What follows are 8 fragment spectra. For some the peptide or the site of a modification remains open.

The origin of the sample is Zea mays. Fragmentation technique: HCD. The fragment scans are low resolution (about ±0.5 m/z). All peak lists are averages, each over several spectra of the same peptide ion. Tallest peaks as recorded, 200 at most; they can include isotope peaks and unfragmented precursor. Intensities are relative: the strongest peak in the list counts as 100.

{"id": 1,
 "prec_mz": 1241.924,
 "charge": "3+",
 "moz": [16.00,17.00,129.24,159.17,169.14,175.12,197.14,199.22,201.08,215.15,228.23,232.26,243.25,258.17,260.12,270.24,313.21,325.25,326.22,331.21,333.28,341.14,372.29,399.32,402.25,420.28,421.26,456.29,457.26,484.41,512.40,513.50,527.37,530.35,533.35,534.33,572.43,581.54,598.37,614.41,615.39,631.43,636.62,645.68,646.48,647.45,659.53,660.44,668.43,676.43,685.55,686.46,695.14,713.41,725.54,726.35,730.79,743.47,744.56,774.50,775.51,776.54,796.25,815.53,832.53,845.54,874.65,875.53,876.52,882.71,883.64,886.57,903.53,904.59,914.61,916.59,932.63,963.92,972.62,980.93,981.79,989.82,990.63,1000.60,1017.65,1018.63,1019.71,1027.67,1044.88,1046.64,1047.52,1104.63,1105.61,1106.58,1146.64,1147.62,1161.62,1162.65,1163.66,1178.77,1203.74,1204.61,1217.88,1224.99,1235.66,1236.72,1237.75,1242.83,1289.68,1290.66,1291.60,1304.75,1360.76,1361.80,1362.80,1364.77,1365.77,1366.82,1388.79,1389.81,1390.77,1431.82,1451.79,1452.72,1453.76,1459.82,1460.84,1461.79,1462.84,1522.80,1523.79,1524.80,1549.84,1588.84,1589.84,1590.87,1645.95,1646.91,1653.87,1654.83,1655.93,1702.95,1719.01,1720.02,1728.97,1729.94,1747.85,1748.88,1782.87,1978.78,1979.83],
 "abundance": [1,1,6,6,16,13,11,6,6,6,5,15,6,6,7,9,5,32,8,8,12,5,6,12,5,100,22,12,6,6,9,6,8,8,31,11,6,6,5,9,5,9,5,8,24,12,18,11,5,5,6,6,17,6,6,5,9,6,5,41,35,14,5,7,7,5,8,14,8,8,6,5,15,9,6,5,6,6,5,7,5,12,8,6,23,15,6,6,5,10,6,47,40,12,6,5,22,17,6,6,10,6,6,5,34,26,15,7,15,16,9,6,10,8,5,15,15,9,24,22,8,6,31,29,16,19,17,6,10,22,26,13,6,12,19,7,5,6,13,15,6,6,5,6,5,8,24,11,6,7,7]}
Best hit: RIELFDTGNDQVAEGTPVQMASEMSNQELISTGR
Probability correct: 99%
Also possible: none
Chemical formula: C154H251N45O58S2
Cleavages seen: 30 of 33
Assigned peaks: 129.24 -> a1, 175.12 -> y1, 215.15 -> y2-NH3, 232.26 -> y2, 270.24 -> b2, 333.28 -> y3, 399.32 -> b3, 402.25 -> y4-H2O, 420.28 -> y4, 421.26 -> y4 iso1, 484.41 -> a4, 512.40 -> b4, 533.35 -> y5, 534.33 -> y5 iso1, 581.54 -> b10^2+, 631.43 -> a5, 646.48 -> y6, 647.45 -> y6 iso1, 659.53 -> b5, 695.14 -> b12^2+, 730.79 -> b13^2+, 774.50 -> b6, 775.51 -> y7, 776.54 -> y7 iso1, 875.53 -> b7, 876.52 -> b7 iso1, 886.57 -> y8-NH3, 903.53 -> y8, 932.63 -> b8, 989.82 -> y18^2+, 1000.60 -> y9-NH3, 1017.65 -> y9, 1046.64 -> b9, 1047.52 -> b9 iso1, 1104.63 -> y10, 1105.61 -> y10 iso1, 1161.62 -> b10, 1162.65 -> b10 iso1, 1235.66 -> y11, 1236.72 -> y11 iso1, 1289.68 -> b11, 1360.76 -> a12, 1364.77 -> y12, 1365.77 -> y12 iso1, 1388.79 -> b12, 1389.81 -> b12 iso1, 1431.82 -> a13, 1451.79 -> y13, 1452.72 -> y13 iso1, 1459.82 -> b13, 1460.84 -> b13 iso1, 1522.80 -> y14, 1523.79 -> y14 iso1, 1588.84 -> b14, 1645.95 -> b15, 1646.91 -> b15 iso1, 1653.87 -> y15, 1728.97 -> b16-H2O, 1729.94 -> b16-NH3

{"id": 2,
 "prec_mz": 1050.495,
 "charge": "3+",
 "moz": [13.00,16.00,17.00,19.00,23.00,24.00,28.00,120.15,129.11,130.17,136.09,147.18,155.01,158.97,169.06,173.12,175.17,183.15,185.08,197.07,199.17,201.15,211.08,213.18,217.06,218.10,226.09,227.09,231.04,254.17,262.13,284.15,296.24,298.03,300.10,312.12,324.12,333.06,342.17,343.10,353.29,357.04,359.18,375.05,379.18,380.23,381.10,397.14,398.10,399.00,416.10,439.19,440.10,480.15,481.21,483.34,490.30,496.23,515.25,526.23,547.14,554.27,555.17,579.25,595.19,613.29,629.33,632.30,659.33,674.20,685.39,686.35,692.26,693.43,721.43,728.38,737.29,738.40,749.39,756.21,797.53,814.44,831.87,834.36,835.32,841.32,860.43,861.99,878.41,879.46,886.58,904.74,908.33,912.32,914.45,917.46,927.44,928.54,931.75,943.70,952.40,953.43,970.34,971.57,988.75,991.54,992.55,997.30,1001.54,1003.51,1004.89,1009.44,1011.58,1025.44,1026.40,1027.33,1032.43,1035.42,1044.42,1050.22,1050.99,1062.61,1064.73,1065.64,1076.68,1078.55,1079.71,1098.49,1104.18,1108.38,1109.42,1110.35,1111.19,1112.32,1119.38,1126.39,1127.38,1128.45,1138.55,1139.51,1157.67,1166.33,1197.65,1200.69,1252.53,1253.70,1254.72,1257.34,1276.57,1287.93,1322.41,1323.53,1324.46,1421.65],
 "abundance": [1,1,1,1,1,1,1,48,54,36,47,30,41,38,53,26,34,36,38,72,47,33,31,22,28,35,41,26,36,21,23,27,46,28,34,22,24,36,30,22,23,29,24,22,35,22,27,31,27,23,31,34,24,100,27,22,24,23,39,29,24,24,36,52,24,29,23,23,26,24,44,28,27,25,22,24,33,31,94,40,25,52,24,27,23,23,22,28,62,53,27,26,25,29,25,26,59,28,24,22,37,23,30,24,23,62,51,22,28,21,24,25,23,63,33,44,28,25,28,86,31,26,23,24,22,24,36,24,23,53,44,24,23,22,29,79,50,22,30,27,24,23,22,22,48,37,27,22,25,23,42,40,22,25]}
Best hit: VGPPEDDSDITPVVTESSAN[+0.9840]FIEGLVM[+15.9949]DAK
Probability correct: 99%
Also possible: none
Chemical formula: C135H213N31O53S
Cleavages seen: 17 of 29
Assigned peaks: 120.15 -> imm. F, 129.11 -> a2 or y1-H2O, 147.18 -> y1, 218.10 -> y2, 226.09 -> a3, 254.17 -> b3, 333.06 -> y3, 480.15 -> y4, 481.21 -> y4 iso1, 496.23 -> y9^2+, 579.25 -> y5, 595.19 -> b6, 692.26 -> y6 or b7-H2O, 749.39 -> y7, 814.44 -> y15^2+, 860.43 -> y8-H2O, 878.41 -> y8, 912.32 -> b9, 914.45 -> y17^2+, 991.54 -> y9, 1025.44 -> b10, 1026.40 -> b10 iso1, 1098.49 -> a11, 1126.39 -> b11, 1127.38 -> b11 iso1, 1138.55 -> y10, 1139.51 -> y10 iso1, 1421.65 -> b14

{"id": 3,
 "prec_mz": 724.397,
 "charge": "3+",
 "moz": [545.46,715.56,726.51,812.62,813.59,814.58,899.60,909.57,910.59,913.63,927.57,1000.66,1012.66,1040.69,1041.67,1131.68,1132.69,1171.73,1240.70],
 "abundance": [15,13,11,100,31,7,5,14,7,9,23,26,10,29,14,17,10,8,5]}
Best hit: RVWVGQNSLMSTPAVSAVIR
Probability correct: 90%
Also possible: none
Chemical formula: C95H159N29O27S
Cleavages seen: 8 of 19
Assigned peaks: 545.46 -> y5, 715.56 -> y7, 726.51 -> b6, 812.62 -> y8, 813.59 -> y8 iso1, 899.60 -> a8, 909.57 -> b8-H2O, 913.63 -> y9, 927.57 -> b8, 1000.66 -> y10, 1012.66 -> a9, 1040.69 -> b9, 1041.67 -> b9 iso1, 1131.68 -> y11, 1132.69 -> y11 iso1, 1171.73 -> b10, 1240.70 -> b11-H2O

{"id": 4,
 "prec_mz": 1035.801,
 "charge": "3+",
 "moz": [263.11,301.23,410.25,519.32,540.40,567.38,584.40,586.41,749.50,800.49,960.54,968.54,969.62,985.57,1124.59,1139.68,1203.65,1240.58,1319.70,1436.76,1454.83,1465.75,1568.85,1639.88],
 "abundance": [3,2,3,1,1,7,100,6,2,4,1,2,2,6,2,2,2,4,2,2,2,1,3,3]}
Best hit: SYLLHYGYQDTLN[+0.9840]AFDM[+15.9949]ANATDPPTNR
Probability correct: 65%
Also possible: SYLLHYGYQDTLNAFDM[+15.9949]AN[+0.9840]ATDPPTNR, probability 20%
Positional isomers that this scan does not fully resolve.
Assigned peaks, taking the likeliest candidate: 567.38 -> y5-NH3, 584.40 -> y5, 586.41 -> a5, 800.49 -> y7, 985.57 -> y9, 1203.65 -> y11, 1240.58 -> b10, 1454.83 -> b12, 1465.75 -> y13

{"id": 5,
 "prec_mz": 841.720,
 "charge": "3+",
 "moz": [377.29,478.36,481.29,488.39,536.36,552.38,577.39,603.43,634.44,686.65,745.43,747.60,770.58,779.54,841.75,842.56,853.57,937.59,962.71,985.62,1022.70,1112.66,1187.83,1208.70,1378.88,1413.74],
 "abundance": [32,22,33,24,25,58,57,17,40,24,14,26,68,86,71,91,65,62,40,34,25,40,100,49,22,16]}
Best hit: VLHFHNNM[+15.9949]TGDEGAMYIAEMVK
Probability correct: 80%
Also possible: VLHFHNNMTGDEGAM[+15.9949]YIAEMVK, probability 10%
Positional isomers that this scan does not fully resolve.
Assigned peaks, taking the likeliest candidate: 377.29 -> y3, 488.39 -> y4-H2O, 577.39 -> y5, 634.44 -> b5, 770.58 -> b14^2+, 853.57 -> y7, 1112.66 -> y10, 1413.74 -> y13

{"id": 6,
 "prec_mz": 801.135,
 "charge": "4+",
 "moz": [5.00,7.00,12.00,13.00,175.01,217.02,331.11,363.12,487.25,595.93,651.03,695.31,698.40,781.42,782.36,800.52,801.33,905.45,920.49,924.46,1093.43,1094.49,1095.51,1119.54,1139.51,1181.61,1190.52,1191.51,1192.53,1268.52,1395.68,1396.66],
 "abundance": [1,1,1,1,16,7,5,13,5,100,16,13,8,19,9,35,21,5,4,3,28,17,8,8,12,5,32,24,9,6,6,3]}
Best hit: SQFILNHEGLQQVDASDQ[+0.9840]PPSQSPGHLDR
Probability correct: 25%
Also possible: SQFILNHEGLQQVDASDQPPSQ[+0.9840]SPGHLDR, probability 20%; SQFILNHEGLQ[+0.9840]QVDASDQPPSQSPGHLDR, probability 20%; SQFILNHEGLQQ[+0.9840]VDASDQPPSQSPGHLDR, probability 10%
Positional isomers that this scan does not fully resolve.
Assigned peaks, taking the likeliest candidate: 175.01 -> y1, 363.12 -> b3, 595.93 -> y11^2+, 698.40 -> b12^2+, 781.42 -> y7, 782.36 -> y7 iso1, 1093.43 -> y10, 1094.49 -> y10 iso1, 1139.51 -> b10, 1181.61 -> y22^2+, 1190.52 -> y11, 1191.51 -> y11 iso1, 1395.68 -> b12, 1396.66 -> b12 iso1

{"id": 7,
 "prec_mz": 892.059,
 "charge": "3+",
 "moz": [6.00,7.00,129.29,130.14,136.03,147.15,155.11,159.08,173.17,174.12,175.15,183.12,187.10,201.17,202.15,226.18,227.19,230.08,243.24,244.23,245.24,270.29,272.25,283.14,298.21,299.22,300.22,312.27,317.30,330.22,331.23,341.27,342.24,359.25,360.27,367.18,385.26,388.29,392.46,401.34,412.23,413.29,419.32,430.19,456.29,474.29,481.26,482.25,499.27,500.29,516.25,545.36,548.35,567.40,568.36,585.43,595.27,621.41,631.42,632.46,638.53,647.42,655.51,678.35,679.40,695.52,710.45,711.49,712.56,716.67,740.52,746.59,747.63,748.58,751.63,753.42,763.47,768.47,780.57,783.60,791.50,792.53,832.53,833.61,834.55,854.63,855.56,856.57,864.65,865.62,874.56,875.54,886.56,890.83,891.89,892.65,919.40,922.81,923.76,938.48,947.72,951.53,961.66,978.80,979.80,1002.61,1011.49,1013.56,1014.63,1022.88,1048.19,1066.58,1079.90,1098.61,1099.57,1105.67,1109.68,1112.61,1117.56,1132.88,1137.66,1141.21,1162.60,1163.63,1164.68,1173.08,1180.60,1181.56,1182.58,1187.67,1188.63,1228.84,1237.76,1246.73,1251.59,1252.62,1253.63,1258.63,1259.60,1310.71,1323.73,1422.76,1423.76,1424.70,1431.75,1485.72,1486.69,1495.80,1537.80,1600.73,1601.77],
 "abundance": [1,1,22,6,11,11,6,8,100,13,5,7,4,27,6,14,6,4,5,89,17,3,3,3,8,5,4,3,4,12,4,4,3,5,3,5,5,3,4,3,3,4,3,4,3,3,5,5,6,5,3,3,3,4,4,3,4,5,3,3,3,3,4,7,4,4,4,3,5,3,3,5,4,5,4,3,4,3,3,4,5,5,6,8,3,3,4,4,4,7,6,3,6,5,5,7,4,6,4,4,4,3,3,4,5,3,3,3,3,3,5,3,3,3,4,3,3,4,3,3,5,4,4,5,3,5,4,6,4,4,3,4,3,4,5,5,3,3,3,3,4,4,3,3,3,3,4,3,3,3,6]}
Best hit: SIEADN[+0.9840]SLDYAANFSHM[+15.9949]LGFDDPK
Probability correct: 55%
Also possible: SIEADNSLDYAAN[+0.9840]FSHM[+15.9949]LGFDDPK, probability 45%
Positional isomers that this scan does not fully resolve.
Assigned peaks, taking the likeliest candidate: 129.29 -> y1-H2O, 136.03 -> imm. Y, 147.15 -> y1, 173.17 -> a2, 183.12 -> b2-H2O, 201.17 -> b2, 226.18 -> y2-H2O, 244.23 -> y2, 330.22 -> b3, 341.27 -> y3-H2O, 359.25 -> y3, 401.34 -> b4, 456.29 -> y4-H2O, 474.29 -> y4, 516.25 -> b5, 621.41 -> y5, 678.35 -> y6, 679.40 -> y6 iso1, 938.48 -> y8, 1162.60 -> y10, 1173.08 -> y21^2+, 1180.60 -> b11, 1251.59 -> b12

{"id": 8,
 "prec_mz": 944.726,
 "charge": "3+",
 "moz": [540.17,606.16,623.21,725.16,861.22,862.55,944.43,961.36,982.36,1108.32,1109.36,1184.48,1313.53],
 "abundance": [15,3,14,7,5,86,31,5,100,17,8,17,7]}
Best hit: TEETGN[+0.9840]QSNM[+15.9949]PPSEETTPEYDTTTR
Probability correct: 25%
Also possible: TEETGNQSN[+0.9840]M[+15.9949]PPSEETTPEYDTTTR, probability 20%; TEETGNQ[+0.9840]SNM[+15.9949]PPSEETTPEYDTTTR, probability 15%
Positional isomers that this scan does not fully resolve.
Assigned peaks, taking the likeliest candidate: 862.55 -> y15^2+, 982.36 -> y8, 1184.48 -> y10, 1313.53 -> y11